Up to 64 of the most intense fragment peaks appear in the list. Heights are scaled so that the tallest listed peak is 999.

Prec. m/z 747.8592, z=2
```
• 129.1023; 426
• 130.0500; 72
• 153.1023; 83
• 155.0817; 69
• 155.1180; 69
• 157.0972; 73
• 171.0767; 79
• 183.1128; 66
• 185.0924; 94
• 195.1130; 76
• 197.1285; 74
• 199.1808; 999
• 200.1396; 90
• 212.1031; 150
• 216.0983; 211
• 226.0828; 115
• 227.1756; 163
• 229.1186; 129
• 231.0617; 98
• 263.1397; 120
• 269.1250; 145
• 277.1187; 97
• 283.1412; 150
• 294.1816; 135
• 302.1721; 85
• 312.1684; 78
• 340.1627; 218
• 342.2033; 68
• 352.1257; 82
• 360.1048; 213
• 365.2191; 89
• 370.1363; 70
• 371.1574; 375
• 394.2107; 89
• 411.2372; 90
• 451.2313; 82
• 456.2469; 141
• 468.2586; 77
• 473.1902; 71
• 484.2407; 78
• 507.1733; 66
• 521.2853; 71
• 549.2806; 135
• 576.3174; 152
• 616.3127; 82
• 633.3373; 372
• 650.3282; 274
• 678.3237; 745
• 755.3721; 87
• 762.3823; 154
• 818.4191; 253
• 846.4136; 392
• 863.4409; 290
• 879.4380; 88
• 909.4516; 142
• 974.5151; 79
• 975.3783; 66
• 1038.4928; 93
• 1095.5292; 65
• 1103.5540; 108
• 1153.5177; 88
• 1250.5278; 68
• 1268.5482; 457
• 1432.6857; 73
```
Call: LIDDEFEGPNAKF (high, 99%)
Modifications: none
Formula: C68H99N15O23
Calculated mass: 1493.7038 Da
Precursor error: +0.0 ppm
Cleavages seen: 9 of 12
Source protein: Chitin-binding domain protein cbd-1 (cbd-1, O45599)
Organism: Caenorhabditis elegans
Fragment assignments: {"294.1816": "y2", "365.2191": "y3", "576.3174": "y5", "633.3373": "y6", "762.3823": "y7", "909.4516": "y8", "1038.4928": "y9", "1153.5177": "y10", "1268.5482": "y11", "227.1756": "b2", "342.2033": "b3", "616.3127": "y6-NH3", "1250.5278": "y11-H2O", "199.1808": "a2", "269.1250": "internal-GPN", "283.1412": "internal-PNA", "340.1627": "internal-GPNA", "360.1048": "internal-DDE", "411.2372": "internal-PNAK", "473.1902": "internal-IDDE", "507.1733": "internal-DDEF"}

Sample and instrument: This sample is of Caenorhabditis elegans origin. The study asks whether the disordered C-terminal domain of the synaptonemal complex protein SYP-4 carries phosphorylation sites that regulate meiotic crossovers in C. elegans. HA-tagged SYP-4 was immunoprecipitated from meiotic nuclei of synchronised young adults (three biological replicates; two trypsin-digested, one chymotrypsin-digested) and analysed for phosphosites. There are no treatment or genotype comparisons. The sample: strain: syp-4::ha(ie29); gfp::cosa-1(meIs8); genotype: HA-tagged SYP-4, GFP-tagged COSA-1; material: meiotic nuclei from germline; time: young adult (48 hours after L1); medium: peptone-enriched nematode growth medium with E. coli OP50; treatment: bait: anti-HA antibody (SYP-4::HA); extract: anti-HA immunoprecipitation, in-gel digestion. Protease for the digest: chymotrypsin.